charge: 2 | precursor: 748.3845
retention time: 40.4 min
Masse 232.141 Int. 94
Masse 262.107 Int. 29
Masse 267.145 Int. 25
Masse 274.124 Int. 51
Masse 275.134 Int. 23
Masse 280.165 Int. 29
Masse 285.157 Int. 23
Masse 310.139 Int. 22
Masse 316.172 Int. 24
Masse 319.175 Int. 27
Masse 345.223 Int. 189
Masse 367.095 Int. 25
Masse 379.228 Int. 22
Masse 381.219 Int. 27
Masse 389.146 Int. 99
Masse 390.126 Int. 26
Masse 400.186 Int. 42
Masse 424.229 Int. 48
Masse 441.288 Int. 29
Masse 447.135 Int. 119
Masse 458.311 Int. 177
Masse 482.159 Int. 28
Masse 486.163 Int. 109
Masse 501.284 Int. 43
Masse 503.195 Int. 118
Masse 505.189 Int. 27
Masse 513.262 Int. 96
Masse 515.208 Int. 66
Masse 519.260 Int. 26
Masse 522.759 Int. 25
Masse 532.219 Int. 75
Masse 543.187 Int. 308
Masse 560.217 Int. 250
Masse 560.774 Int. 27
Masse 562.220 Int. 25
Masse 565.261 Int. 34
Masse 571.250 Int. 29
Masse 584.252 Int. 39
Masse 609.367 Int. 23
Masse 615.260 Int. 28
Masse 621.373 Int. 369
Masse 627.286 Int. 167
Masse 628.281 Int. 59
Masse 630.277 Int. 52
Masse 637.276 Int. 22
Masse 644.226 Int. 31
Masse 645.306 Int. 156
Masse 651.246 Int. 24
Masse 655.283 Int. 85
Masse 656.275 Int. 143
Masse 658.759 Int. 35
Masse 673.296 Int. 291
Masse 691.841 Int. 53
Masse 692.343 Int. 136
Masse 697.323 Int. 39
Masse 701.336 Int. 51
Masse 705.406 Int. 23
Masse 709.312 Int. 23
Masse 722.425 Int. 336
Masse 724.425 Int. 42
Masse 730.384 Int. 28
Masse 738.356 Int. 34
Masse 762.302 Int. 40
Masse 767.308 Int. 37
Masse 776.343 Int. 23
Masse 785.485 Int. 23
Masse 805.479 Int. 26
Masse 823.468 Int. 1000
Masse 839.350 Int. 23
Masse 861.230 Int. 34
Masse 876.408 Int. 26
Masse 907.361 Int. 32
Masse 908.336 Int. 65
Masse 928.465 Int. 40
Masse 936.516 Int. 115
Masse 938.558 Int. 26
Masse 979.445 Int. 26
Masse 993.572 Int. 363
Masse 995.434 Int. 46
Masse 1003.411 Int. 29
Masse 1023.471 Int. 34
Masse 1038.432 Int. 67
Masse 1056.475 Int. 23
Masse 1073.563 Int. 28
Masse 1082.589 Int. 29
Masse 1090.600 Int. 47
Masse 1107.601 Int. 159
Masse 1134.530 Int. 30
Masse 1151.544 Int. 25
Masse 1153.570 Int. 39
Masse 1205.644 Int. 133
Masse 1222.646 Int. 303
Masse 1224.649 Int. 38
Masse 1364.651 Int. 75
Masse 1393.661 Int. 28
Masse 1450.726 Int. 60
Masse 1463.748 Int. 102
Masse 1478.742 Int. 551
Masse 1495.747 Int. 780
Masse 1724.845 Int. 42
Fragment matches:
y(7)+: 823.468
y(5)+: 621.373
y(9)+: 993.572
y(6)+: 722.425
b(5)-NH3+: 543.187
y(11)+: 1222.646
b(6)+: 673.296
b(5)+: 560.217
y(3)+: 345.223
y(4)+: 458.311
y(10)+: 1107.601
a(6)+: 645.306
b(6)-NH3+: 656.275
b(4)+: 503.195
b(4)-NH3+: 486.163
b(3)+: 389.146
y(2)+: 232.141
b(6)-H2O+: 655.283
a(5)+: 532.219
y(12)-H2O+: 1364.651
y(12)++: 691.841
b(2)+: 274.124
y(10)-NH3+: 1090.600
int DNGI: 400.186
b(10)-NH3+: 1134.530
y(4)-NH3+: 441.288
b(10)+: 1151.544
y(6)-NH3+: 705.406
int NGI: 285.157
Best candidate: LC(+57.02)DNGITTYIIGR, probability 99%
Modified residues: carbamidomethylation on C2; Monoisotopic mass: 1494.7501 Da; Precursor mass error: +2.9 ppm; Matched intensity: 54%; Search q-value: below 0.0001; Observed mass: 1494.754 Da; Order not shown by the fragments: G12-R13

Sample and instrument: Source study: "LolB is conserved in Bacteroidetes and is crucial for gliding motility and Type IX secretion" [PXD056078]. Material from Flavobacterium johnsoniae was analysed. Enzyme used for proteolysis: trypsin. Mass spectrometer: timsTOF Pro.